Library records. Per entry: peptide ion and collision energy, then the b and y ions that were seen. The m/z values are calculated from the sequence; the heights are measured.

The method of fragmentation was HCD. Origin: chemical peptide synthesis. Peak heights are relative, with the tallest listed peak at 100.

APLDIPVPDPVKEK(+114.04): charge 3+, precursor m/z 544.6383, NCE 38
169.097 <13%>[b2]  261.156 <10%>[y1]  282.181 <6%>[b3]
357.711 <29%>[y5^2]  390.198 <11%>[y2]  397.208 <62%>[b4]
415.224 <2%>[y6^2]  463.751 <7%>[y7^2]  510.292 <71%>[b5]
518.293 <51%>[y3]  607.345 <18%>[b6]  617.362 <13%>[y4]
618.353 <4%>[y10^2]  706.413 <12%>[b7]  714.414 <100%>[y5]
829.441 <15%>[y6]  918.493 <3%>[b9]  926.494 <26%>[y7]
1122.615 <1%>[y9]

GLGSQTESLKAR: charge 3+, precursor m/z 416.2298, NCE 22
171.113 <8%>[b2]  402.732 <2%>[y7^2]  466.762 <4%>[y8^2]
510.278 <6%>[y9^2]  538.788 <100%>[y10^2]  574.367 <2%>[y5]
703.410 <1%>[y6]  804.457 <2%>[y7]

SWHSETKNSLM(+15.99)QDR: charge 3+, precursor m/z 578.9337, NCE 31
175.119 <28%>[y1]  274.119 <28%>[b2]  283.124 <2%>[y4^2]
290.146 <3%>[y2]  339.666 <2%>[y5^2]  383.182 <2%>[y6^2]
411.178 <48%>[b3]  418.204 <20%>[y3]  428.701 <7%>[b7^2]
485.723 <7%>[b8^2]  498.210 <8%>[b4]  504.251 <10%>[y8^2]
529.239 <7%>[b9^2]  554.774 <25%>[y9^2]  565.240 <48%>[y4]
619.296 <11%>[y10^2]  627.252 <11%>[b5]  662.812 <100%>[y11^2]
678.324 <18%>[y5]  723.328 <11%>[b12^2]  728.300 <11%>[b6]
731.341 <75%>[y12^2]  765.356 <33%>[y6]  856.395 <7%>[b7]
879.399 <33%>[y7]

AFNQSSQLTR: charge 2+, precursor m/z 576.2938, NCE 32
175.119 <16%>[y1]  219.113 <40%>[b2]  276.167 <26%>[y2]
333.156 <13%>[b3]  389.251 <21%>[y3]  410.220 <3%>[y7^2]
461.214 <4%>[b4]  467.241 <4%>[y8^2]  517.309 <15%>[y4]
540.775 <2%>[y9^2]  548.246 <2%>[b5]  604.341 <49%>[y5]
691.373 <100%>[y6]  819.432 <38%>[y7]  933.475 <57%>[y8]

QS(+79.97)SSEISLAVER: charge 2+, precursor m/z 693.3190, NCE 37
175.119 <44%>[y1]  304.162 <10%>[y2]  403.230 <13%>[y3]
474.267 <26%>[y4]  587.351 <21%>[y5]  674.383 <100%>[y6]
787.467 <55%>[y7]  916.510 <19%>[y8]  1003.542 <16%>[y9]
1090.574 <4%>[y10]

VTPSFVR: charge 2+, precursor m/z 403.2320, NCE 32
175.119 <16%>[y1]  201.123 <17%>[b2]  274.187 <4%>[y2]
303.174 <37%>[y5^2]  421.256 <20%>[y3]  508.288 <70%>[y4]
605.341 <100%>[y5]  706.388 <4%>[y6]

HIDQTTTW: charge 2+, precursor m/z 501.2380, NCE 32
205.097 <100%>[y1]  251.150 <47%>[b2]  306.145 <58%>[y2]
366.177 <26%>[b3]  494.236 <28%>[b4]  595.283 <26%>[b5]
696.331 <16%>[b6]  797.379 <10%>[b7]

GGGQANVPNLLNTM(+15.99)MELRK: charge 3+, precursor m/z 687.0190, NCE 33
115.050 <5%>[b2]  147.113 <7%>[y1]  172.072 <9%>[b3]
300.130 <9%>[b4]  303.214 <4%>[y2]  371.167 <7%>[b5]
416.298 <8%>[y3]  519.757 <4%>[y8^2]  545.341 <5%>[y4]
576.299 <1%>[y9^2]  584.279 <7%>[b7]  632.841 <5%>[y10^2]
676.381 <7%>[y5]  681.331 <2%>[b8]  689.863 <4%>[y11^2]
738.389 <100%>[y12^2]  787.923 <11%>[y13^2]  795.374 <1%>[b9]
823.416 <6%>[y6]  844.945 <6%>[y14^2]  880.463 <8%>[y15^2]
908.458 <2%>[b10]  924.464 <10%>[y7]  1038.507 <24%>[y8]
1151.591 <13%>[y9]  1264.675 <4%>[y10]  1475.771 <7%>[y12]